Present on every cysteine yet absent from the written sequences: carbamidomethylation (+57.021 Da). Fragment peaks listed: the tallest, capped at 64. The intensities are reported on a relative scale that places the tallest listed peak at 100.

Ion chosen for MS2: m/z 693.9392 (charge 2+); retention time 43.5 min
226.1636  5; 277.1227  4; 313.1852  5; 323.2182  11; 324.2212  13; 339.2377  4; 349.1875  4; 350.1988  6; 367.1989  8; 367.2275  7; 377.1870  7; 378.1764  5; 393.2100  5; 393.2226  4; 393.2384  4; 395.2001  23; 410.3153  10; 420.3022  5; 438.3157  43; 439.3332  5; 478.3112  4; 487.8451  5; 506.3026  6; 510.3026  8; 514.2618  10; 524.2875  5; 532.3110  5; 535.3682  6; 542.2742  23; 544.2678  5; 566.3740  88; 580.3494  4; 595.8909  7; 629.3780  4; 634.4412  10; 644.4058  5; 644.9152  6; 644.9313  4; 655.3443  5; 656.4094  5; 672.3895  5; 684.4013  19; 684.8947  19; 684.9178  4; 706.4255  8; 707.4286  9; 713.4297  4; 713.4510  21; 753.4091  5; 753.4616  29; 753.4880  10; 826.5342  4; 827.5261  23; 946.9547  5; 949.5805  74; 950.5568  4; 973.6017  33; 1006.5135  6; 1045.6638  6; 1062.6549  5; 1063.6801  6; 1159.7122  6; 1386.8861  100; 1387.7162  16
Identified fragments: 410.3153 a4, 420.3022 b4-H2O, 438.3157 b4, 580.3494 y9++, 644.4058 y10++, 949.5805 y7, 1062.6549 y8, 1159.7122 y9
Possible identities: {"VKPLYIRVSRR": "90%"}
Modifications: none; Chemical formula: C63H111N21O14; Precursor error: +1.4 ppm; Matched intensity: 19%; Order taken from the database: Y5-R11

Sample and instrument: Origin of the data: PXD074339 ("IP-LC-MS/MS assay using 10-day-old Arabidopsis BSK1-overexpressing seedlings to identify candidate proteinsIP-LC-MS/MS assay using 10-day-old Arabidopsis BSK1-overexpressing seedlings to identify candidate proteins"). Taxonomy: Arabidopsis thaliana. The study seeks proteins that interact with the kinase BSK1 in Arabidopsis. Sample conditions: material: seedlings; time: 10 days; extract: anti-GFP immunoprecipitation. enzyme=trypsin. How were the spectra acquired? On timsTOF Pro, using CID.